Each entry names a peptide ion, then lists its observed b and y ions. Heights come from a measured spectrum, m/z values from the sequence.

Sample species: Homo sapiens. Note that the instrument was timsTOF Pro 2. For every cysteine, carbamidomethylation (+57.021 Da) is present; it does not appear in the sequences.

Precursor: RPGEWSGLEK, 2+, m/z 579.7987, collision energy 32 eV
<peaks>
276.16(64) "y2"
389.24(22) "y3"
440.23(19) "b4"
446.26(43) "y4"
626.30(52) "b5"
713.34(22) "b6"
719.37(32) "y6"
770.36(88) "b7"
848.41(3) "y7"
883.44(100) "b8"
1002.49(41) "y9"
1012.48(25) "b9"
</peaks>

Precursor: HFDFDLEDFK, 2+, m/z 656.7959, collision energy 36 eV
<peaks>
285.13(73) "b2"
294.18(72) "y2"
400.16(70) "b3"
409.21(97) "y3"
538.25(23) "y4"
547.23(30) "b4"
651.33(56) "y5"
662.26(82) "b5"
766.36(71) "y6"
775.34(49) "b6"
904.38(100) "b7"
913.43(27) "y7"
1019.41(59) "b8"
1028.46(35) "y8"
1166.48(28) "b9"
1175.53(60) "y9"
</peaks>

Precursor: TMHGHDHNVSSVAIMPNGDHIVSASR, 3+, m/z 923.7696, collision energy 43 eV
<peaks>
420.22(37) "y4"
576.79(66) "y11^2+"
602.25(100) "b11^2+"
642.31(38) "y12^2+"
687.30(92) "b13^2+"
743.85(30) "b14^2+"
809.37(66) "b15^2+"
1029.43(23) "b9"
1152.58(27) "y11"
1283.62(24) "y12"
1373.60(16) "b13"
</peaks>

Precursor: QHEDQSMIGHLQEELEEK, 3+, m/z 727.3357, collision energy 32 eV
<peaks>
518.28(18) "y4"
582.25(100) "b10^2+"
638.25(59) "b5"
662.84(87) "y11^2+"
702.82(85) "b12^2+"
893.42(55) "y15^2+"
957.94(92) "y16^2+"
1154.57(59) "y9"
</peaks>

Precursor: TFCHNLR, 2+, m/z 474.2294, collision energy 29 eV
<peaks>
402.25(100) "y3"
539.30(68) "y4"
660.26(34) "b5"
699.34(87) "y5"
846.40(50) "y6"
</peaks>

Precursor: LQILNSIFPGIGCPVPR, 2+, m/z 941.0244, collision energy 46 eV
<peaks>
242.15(37) "b2"
355.23(47) "b3"
468.29(39) "y4"
468.32(30) "b4"
582.36(68) "b5"
669.39(40) "b6"
685.35(39) "y6"
782.48(29) "b7"
855.45(27) "y8"
929.55(50) "b8"
952.50(100) "y9"
1026.60(21) "b9"
1099.57(20) "y10"
1212.66(75) "y11"
1299.69(32) "y12"
1413.73(32) "y13"
1413.76(7) "b13"
1526.81(20) "y14"
</peaks>

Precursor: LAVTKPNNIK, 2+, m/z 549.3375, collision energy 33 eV
<peaks>
374.24(53) "y3"
385.24(46) "b4"
488.28(39) "y4"
585.34(43) "y5"
713.43(47) "y6"
724.44(70) "b7"
814.48(98) "y7"
838.48(26) "b8"
913.55(100) "y8"
951.56(49) "b9"
984.58(31) "y9"
</peaks>

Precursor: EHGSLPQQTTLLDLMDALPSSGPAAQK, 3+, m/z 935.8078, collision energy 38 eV
<peaks>
346.21(21) "y3"
411.16(17) "b4"
421.72(51) "y9^2+"
478.26(42) "y10^2+"
514.30(20) "y5"
524.25(36) "b5"
540.26(46) "b10^2+"
571.32(31) "y6"
596.80(39) "b11^2+"
653.34(50) "b12^2+"
658.35(13) "y7"
710.86(20) "b13^2+"
745.38(16) "y8"
749.36(28) "b7"
767.40(97) "b14^2+"
807.41(27) "y16^2+"
832.92(79) "b15^2+"
842.44(100) "y9"
877.42(20) "b8"
890.43(19) "b16^2+"
925.95(28) "b17^2+"
955.52(10) "y10"
965.00(27) "y19^2+"
978.46(19) "b9"
982.49(49) "b18^2+"
1026.56(27) "y11"
1079.51(16) "b10"
1141.58(25) "y12"
1141.59(23) "y22^2+"
1192.60(13) "b11"
1272.63(29) "y13"
1305.68(10) "b12"
1385.71(15) "y14"
1420.71(22) "b13"
1613.82(13) "y16"
</peaks>